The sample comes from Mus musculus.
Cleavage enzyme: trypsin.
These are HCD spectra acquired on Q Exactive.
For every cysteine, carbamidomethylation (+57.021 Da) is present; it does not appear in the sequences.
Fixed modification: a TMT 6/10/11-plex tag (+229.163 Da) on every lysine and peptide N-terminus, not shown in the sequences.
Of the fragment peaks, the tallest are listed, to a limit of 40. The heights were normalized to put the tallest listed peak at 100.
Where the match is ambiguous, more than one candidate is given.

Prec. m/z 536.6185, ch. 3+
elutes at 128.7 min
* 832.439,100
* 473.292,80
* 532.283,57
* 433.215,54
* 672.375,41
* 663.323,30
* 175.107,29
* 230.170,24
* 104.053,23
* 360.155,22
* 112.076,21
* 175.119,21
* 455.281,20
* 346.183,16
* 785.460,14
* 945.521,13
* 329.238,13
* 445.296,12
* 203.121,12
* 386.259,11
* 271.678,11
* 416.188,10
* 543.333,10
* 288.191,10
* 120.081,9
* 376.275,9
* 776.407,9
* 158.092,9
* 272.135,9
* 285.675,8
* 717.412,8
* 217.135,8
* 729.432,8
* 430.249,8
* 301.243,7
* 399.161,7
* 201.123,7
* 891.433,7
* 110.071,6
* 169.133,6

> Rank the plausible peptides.
VGSPFDLMVSGNR - 0.99

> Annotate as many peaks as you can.
104.053 = imm. M; 120.081 = imm. F; 158.092 = y1-NH3; 175.119 = y1; 230.170 = whole tag; 272.135 = y2-NH3; 301.243 = a1; 329.238 = b1; 346.183 = y3; 360.155 = int. PFD; 386.259 = b2; 416.188 = y4-NH3; 433.215 = y4; 445.296 = a3; 455.281 = b3-H2O; 473.292 = b3; 532.283 = y5; 663.323 = y6; 717.412 = b5; 776.407 = y7; 832.439 = b6; 891.433 = y8; 945.521 = b7

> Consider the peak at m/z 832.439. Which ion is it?
The peak at m/z 832.439 comes from b6, that is, the first 6 residues (VGSPFD), charge 1+.

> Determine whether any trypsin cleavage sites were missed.
None present.

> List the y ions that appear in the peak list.
y1, y3, y4, y5, y6, y7 and y8.

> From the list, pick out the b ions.
b1, b2, b3, b5, b6 and b7.